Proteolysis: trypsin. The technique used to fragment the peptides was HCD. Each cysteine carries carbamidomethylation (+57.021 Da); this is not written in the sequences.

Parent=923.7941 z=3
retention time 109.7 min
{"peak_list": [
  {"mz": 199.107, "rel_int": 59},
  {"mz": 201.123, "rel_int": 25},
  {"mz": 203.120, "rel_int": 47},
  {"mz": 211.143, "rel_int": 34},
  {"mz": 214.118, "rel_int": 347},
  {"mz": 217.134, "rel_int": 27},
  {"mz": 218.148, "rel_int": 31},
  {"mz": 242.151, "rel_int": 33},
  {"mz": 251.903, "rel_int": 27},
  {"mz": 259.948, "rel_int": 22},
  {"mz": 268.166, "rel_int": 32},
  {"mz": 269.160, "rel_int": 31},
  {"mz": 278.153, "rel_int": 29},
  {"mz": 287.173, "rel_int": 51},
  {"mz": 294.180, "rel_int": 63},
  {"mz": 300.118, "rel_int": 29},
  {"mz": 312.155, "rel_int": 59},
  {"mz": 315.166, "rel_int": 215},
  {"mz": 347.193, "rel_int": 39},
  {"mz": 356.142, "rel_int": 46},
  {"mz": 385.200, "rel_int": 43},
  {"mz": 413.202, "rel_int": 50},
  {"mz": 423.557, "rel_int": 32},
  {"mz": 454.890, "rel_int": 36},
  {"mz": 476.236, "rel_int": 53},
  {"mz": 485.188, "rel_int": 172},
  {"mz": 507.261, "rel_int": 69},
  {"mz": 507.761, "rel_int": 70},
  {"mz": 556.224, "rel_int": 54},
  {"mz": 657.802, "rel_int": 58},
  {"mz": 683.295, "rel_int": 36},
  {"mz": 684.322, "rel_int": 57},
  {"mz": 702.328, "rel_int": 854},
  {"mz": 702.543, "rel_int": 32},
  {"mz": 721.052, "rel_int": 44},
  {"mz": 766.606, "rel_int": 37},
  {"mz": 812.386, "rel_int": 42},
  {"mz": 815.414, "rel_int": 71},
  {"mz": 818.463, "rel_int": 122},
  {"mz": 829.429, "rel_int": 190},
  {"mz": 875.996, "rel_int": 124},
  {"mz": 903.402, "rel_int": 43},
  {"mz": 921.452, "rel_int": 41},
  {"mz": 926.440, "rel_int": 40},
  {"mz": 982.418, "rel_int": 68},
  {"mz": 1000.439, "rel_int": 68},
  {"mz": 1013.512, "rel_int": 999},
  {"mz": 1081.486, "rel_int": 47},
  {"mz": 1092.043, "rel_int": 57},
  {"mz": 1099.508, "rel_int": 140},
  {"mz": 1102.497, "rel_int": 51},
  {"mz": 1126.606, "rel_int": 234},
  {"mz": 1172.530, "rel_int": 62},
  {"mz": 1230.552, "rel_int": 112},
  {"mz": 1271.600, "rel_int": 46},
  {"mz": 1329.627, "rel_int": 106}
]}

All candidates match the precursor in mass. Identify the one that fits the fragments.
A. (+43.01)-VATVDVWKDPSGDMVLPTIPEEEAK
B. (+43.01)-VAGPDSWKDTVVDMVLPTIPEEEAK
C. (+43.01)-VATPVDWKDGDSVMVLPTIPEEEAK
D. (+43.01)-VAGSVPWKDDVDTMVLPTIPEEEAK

Answer: C

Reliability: 0.99
Identified fragments: int(TP) = 199.107, y2-NH3 = 201.123, int(LP) = 211.143, b2 = 214.118, y2 = 218.148, a3 = 287.173, int(PVD) = 312.155, b3 = 315.166, y3 = 347.193, int(PEE) = 356.142, int(TPVD) = 413.202, y4 = 476.236, int(PEEE) = 485.188, y9++ = 507.261, y9++ M+1 = 507.761, int(PEEEA) = 556.224, b12++ = 657.802, y6-H2O = 684.322, y6 = 702.328, b7 = 812.386, y7 = 815.414, y15++ = 829.429, y9 = 1013.512, y10 = 1126.606